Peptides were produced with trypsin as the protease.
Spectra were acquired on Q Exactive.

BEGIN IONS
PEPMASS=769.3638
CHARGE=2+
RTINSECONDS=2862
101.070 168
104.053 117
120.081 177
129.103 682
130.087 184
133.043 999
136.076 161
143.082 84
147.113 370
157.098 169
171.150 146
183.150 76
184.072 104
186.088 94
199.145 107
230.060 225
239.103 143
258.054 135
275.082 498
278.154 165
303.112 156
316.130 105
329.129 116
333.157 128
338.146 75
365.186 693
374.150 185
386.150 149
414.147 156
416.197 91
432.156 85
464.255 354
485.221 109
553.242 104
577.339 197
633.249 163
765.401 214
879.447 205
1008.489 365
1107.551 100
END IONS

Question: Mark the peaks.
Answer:
* 147.113 = y1 +K
* 278.154 = y2 +M
* 365.186 = y3 +S
* 464.255 = y4 +V
* 577.339 = y5 +L
* 765.401 = y7 +GM
* 879.447 = y8 +N
* 1008.489 = y9 +E
* 1107.551 = y10 +V
* 157.098 = b2 +GV
* 130.087 = y1-NH3
* 414.147 = b4-NH3
* 129.103 = a2
* 275.082 = internal C[Carbamidomethyl]N
* 303.112 = internal NGM
* 374.150 = internal VC[Carbamidomethyl]N
* 416.197 = internal NGML
* 432.156 = internal ENGM
* 104.053 = imm. M
* 133.043 = imm. C(cam)

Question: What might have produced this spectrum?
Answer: GVC[Carbamidomethyl]NVENGMLVSMK
Match confidence: 99%

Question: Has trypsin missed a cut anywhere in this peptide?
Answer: None present.

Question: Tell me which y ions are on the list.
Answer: y1, y2, y3, y4, y5, y7, y8, y9 and y10.